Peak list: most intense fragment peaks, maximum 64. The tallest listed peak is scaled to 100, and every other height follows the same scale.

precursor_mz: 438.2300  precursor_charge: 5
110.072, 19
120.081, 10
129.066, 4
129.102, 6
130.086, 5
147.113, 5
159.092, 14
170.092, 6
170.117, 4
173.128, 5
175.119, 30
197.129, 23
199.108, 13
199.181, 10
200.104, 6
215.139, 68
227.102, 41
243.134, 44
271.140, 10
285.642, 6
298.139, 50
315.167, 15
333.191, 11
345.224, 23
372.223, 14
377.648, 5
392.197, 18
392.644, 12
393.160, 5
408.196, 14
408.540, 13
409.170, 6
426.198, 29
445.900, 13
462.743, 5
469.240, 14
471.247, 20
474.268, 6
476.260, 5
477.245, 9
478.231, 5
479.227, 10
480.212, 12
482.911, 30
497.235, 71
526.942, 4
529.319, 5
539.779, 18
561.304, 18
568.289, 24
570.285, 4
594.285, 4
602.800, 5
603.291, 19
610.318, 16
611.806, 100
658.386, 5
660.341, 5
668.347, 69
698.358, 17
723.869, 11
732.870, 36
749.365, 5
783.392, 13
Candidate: PEAQALLEISGHSRHSEGLR
Est. probability: 99%
Calculated monoisotopic mass: 2186.1192 Da
Share of listed intensity explained: 73%
Backbone bonds with an ion: 16 of 19
Taxon: Homo sapiens
Precursor neutral mass: 2186.114 Da
Order not fixed by the main ion series: P1-E2, S13-R14, G18-L19
Interpreted peaks: y1 at 175.119, y3 at 345.224, y4 at 474.268, y5 at 561.304, y6 at 698.358, y8^2 at 471.247, y9^2 at 539.779, y10^2 at 568.289, y11^2 at 611.806, y12^2 at 668.347, y12^3 at 445.900, y13^2 at 732.870, b2 at 227.102, b3 at 298.139, b4 at 426.198, b5 at 497.235, b6 at 610.318, y11-H2O^2 at 602.800, y11-NH3^2 at 603.291, y13-H2O^2 at 723.869, b4-NH3 at 409.170, b5-H2O at 479.227, b5-NH3 at 480.212, a2 at 199.108, a5 at 469.240, internal AQ at 200.104, internal LE-CO at 215.139, internal LE at 243.134, internal AQA at 271.140, imm(H) at 110.072

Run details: The sample comes from Homo sapiens. The data were collected using HCD fragmentation.